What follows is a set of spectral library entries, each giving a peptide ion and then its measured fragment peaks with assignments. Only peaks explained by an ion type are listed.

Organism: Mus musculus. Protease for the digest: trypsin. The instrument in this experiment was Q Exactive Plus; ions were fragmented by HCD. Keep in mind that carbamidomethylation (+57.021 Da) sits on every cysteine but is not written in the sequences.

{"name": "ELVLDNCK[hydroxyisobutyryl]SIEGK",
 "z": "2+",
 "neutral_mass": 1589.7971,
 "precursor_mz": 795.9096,
 "mz_array": [129.10, 147.11, 185.16, 204.14, 213.16, 215.14, 225.12, 243.13, 315.17, 324.19, 333.18, 342.20, 375.17, 446.26, 533.30, 604.24, 747.42, 907.46, 1021.50, 1136.53, 1249.62, 1348.70],
 "intensity_array": [183, 81, 178, 336, 76, 909, 182, 1000, 219, 140, 233, 200, 84, 133, 273, 87, 91, 173, 248, 481, 274, 64],
 "annotation": ["y1-H2O", "y1", "LV-CO internal", "y2", "LV internal", "a2", "b2-H2O", "b2", "y3-H2O", "b3-H2O", "y3", "b3", "CK[hydroxyisobutyryl] internal", "y4", "y5", "DNCK[hydroxyisobutyryl] internal", "y6", "y7", "y8", "y9", "y10", "y11"]}
ID confidence: 90%

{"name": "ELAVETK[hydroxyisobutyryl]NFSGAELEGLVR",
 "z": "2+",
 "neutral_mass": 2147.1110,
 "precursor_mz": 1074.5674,
 "mz_array": [143.12, 171.11, 175.12, 185.13, 213.09, 215.14, 225.12, 229.12, 231.10, 243.13, 257.16, 274.19, 296.16, 298.18, 300.15, 312.15, 314.17, 316.19, 329.18, 330.17, 372.18, 385.24, 387.27, 395.23, 413.24, 427.22, 430.23, 443.21, 444.29, 445.23, 573.34, 625.32, 686.42, 815.46, 886.50, 943.52, 1012.54, 1030.56, 1177.62, 1273.65, 1274.63, 1291.67, 1505.81, 1589.82, 1606.85, 1717.87, 1735.90],
 "intensity_array": [150, 106, 372, 86, 80, 430, 104, 116, 46, 544, 76, 108, 293, 80, 112, 58, 701, 103, 92, 50, 73, 87, 54, 106, 117, 108, 99, 44, 490, 44, 134, 49, 259, 220, 132, 527, 63, 1000, 596, 50, 158, 929, 320, 53, 325, 44, 152],
 "annotation": ["AV-CO internal", "AV internal", "y1", "LA internal", "ET-H2O internal", "a2", "b2-H2O", "VE internal", "ET internal", "b2", "y2-NH3", "y2", "b3-H2O", "TK[hydroxyisobutyryl]-H2O internal", "AVE internal", "VET-H2O internal", "b3", "TK[hydroxyisobutyryl] internal", "K[hydroxyisobutyryl]N internal", "VET internal", "ELE internal", "a4", "y3", "b4-H2O", "b4", "ETK[hydroxyisobutyryl]-H2O internal", "TK[hydroxyisobutyryl]N internal", "AELE internal", "y4", "ETK[hydroxyisobutyryl] internal", "y5", "b6-H2O", "y6", "y7", "y8", "y9", "y10-H2O", "y10", "y11", "y12-H2O", "y12-NH3", "y12", "y13", "y14-NH3", "y14", "y15-H2O", "y15"]}
ID confidence: 90%

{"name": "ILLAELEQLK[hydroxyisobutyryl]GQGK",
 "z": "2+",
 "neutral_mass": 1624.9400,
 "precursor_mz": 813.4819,
 "mz_array": [129.10, 147.11, 157.13, 185.13, 199.18, 204.13, 227.18, 243.13, 272.16, 314.17, 315.17, 332.19, 340.26, 371.19, 372.19, 389.21, 400.22, 427.26, 540.34, 603.34, 716.44, 827.46, 844.49, 973.53, 1086.62, 1198.65, 1215.66, 1286.71, 1399.78],
 "intensity_array": [259, 140, 118, 204, 856, 220, 1000, 151, 107, 260, 101, 89, 192, 125, 127, 545, 116, 189, 78, 349, 290, 111, 128, 300, 268, 89, 236, 264, 151],
 "annotation": ["y1-H2O", "y1", "LA-CO internal", "LA internal", "a2", "y2", "b2", "EL internal", "K[hydroxyisobutyryl]G internal", "LAE internal", "y3-NH3", "y3", "b3", "LEQ internal", "y4-NH3", "y4", "K[hydroxyisobutyryl]GQ internal", "LLAE internal", "b5", "y5", "y6", "y7-NH3", "y7", "y8", "y9", "y10-NH3", "y10", "y11", "y12"]}
ID confidence: 90%